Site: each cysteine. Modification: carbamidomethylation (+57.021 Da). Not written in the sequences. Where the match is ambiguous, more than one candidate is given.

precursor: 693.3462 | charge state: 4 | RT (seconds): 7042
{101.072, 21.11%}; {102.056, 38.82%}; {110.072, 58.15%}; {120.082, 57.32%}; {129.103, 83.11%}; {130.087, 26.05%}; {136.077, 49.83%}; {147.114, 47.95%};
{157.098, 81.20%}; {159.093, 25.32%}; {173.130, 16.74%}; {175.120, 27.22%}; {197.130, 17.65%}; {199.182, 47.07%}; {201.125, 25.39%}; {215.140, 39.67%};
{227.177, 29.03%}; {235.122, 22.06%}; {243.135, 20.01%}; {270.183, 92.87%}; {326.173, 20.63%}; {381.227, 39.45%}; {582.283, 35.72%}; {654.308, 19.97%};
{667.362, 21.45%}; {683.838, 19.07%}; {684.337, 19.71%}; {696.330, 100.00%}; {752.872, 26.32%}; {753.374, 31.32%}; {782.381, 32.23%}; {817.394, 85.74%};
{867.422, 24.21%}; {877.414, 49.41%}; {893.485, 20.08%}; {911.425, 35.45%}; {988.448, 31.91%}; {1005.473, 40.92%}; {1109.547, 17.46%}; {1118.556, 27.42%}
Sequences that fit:
1. TSDHIETLHELDIEILEDATNPHK [strong]
Modified residues: none; Molecular formula: C119H188N32O44; Error: +3.6 ppm; Backbone bonds with an ion: 8 of 23; Taxon: Candida albicans
Annotation:
imm E	102.056
imm H	110.072
y1-H2O	129.103
y1-NH3	130.087
y1	147.114
y3	381.227
y6	667.362
b12^2	696.330
b13^2	752.872
b13^2 iso1	753.374
y7	782.381
b14^2	817.394
y8	911.425

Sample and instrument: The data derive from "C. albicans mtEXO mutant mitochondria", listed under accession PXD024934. The sample was taken from Candida albicans. Conditions of this sample: material: isolated mitochondria; extract: FASP trypsin digest. Proteolysis: trypsin. Fragmentation was carried out by HCD, with LTQ Orbitrap Elite as the instrument.